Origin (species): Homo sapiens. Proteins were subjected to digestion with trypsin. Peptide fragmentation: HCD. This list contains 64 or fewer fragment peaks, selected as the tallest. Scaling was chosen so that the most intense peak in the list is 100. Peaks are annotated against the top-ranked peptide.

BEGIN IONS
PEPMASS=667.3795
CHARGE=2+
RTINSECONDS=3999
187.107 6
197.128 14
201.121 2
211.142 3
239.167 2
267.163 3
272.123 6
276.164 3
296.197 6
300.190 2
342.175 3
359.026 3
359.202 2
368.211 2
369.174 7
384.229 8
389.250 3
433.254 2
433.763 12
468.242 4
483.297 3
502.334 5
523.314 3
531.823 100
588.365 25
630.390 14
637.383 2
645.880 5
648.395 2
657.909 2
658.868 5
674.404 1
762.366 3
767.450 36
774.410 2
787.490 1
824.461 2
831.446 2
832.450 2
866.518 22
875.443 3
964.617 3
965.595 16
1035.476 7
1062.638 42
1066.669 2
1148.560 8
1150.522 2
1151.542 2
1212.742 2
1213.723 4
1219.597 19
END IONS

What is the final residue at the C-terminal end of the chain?
Arginine, R.

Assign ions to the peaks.
276.16 [y2], 389.25 [y3], 502.33 [y4], 630.39 [y5], 767.45 [y6], 384.23 [y6++], 866.52 [y7], 433.76 [y7++], 965.60 [y8], 483.30 [y8++], 1062.64 [y9], 531.82 [y9++], 588.37 [y10++], 272.12 [b2], 369.17 [b3], 468.24 [b4], 523.31 [y9-NH3++], 658.87 [prec-NH3++], 197.13 [internal PV], 211.14 [internal IP], 296.20 [internal PVV], 433.25 [internal PVVH]

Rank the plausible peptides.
{"[+43.0058]-DIPVVHQLLTR": "99%"}